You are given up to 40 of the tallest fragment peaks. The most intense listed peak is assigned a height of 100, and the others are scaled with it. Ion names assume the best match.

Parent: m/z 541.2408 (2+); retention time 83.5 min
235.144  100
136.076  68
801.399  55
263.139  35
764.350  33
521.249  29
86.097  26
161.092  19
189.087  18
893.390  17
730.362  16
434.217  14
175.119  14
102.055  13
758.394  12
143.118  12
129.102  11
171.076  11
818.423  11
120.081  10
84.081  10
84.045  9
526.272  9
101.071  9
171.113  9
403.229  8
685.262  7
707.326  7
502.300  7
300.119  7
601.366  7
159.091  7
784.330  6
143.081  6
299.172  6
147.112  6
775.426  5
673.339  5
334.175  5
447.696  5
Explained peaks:
84.05  E-H2O immonium
102.06  E immonium
159.09  W immonium
161.09  a_2
171.08  b_2-H2O
175.12  y_1
189.09  b_2
300.12  b_3-H2O
434.22  y_4
521.25  y_5
707.33  y_6
764.35  y_7
893.39  y_8
Likeliest peptide: TSEGWSGMAR (prob. 99%)
Formula: C44H68N14O16S
Theoretical neutral mass: 1080.4658 Da
Explained intensity: 30%
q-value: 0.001
Cleavage: one end was not made by the enzyme

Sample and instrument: Recorded for this sample: organism: Synechococcus; treatment: uninfected. Cleaved with trypsin. Instrument: Q Exactive; fragmentation: HCD.